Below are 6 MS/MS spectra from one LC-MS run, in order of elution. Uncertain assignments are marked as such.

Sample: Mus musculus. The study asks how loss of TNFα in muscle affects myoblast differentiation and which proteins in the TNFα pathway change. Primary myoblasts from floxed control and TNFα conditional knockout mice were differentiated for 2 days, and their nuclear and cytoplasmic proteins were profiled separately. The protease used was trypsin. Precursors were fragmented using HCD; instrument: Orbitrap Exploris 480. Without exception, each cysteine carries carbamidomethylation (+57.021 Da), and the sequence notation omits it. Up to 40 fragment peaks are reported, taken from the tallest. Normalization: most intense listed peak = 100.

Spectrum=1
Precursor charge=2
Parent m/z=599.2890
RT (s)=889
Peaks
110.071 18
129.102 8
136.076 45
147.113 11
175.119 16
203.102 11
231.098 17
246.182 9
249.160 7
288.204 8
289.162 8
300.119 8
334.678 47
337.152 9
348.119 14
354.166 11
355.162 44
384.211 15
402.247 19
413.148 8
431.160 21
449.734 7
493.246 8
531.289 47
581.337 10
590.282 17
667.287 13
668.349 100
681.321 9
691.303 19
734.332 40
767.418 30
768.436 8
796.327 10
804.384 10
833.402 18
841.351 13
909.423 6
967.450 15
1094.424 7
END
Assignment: no reliable match
Observed mass: 1196.563 Da

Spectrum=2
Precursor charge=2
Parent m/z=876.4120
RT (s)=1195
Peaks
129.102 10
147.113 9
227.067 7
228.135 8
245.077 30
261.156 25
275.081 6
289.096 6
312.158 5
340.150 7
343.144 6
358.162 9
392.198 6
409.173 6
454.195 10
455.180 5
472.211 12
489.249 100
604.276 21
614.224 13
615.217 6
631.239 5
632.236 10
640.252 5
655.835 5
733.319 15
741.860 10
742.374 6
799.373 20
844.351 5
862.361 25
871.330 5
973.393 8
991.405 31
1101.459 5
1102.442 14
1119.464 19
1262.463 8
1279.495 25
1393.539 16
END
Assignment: no peptide assigned
Observed mass: 1750.809 Da
Several fragments fit a peptide of similar m/z: EDLNCQEEEDPMNK, charge 2, m/z 875.85; its peaks: y1 147.113, b2 245.077, y2 261.156, b3 358.162, y3 392.198, y4 489.249, y5 604.276, b5 632.236, y6 733.319, y7 862.361, y8 991.405, y9 1119.464, y10 1279.495, y11 1393.539

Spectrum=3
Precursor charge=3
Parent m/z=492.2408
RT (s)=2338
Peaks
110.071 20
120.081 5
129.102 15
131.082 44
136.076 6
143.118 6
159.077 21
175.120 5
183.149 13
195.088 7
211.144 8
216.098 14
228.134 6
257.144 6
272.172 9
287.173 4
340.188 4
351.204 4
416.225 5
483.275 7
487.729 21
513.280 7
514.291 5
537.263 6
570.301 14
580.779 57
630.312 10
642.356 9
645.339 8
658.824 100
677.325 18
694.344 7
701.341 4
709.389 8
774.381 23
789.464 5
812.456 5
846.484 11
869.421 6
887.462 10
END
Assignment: unassigned
Observed mass: 1473.701 Da

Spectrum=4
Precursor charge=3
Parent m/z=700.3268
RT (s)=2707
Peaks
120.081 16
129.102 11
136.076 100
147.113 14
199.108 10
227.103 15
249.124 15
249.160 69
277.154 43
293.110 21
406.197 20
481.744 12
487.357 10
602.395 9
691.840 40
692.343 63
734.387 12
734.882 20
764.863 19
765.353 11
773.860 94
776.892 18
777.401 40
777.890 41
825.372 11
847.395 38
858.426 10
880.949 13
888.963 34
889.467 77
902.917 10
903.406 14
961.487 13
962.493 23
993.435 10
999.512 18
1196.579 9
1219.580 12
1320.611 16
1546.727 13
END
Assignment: not identified
Observed mass: 2097.959 Da

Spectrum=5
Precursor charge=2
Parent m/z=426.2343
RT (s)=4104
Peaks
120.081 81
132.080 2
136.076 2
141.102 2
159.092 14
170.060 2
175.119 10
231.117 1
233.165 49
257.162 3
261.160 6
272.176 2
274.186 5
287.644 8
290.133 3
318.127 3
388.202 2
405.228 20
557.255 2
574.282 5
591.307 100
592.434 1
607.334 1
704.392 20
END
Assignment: not identified
Observed mass: 850.454 Da

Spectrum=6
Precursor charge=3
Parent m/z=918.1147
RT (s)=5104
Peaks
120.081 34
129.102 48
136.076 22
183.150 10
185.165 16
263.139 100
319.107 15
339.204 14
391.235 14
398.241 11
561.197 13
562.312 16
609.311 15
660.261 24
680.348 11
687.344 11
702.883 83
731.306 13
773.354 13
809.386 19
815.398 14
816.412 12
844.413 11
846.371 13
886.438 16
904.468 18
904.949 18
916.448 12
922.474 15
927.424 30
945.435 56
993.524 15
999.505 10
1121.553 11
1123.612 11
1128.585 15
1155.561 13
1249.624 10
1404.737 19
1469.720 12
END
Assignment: SCAWPTSNFSPLPPSPPIMISSPPGK 50%; alternatively something unlisted 50%
Observed mass: 2751.322 Da
Marked peaks: immonium F 120.081, y1-H2O 129.102, b3 319.107, y4 398.241, y11++ 562.312, y14++ 702.883, y11 1123.612, y14 1404.737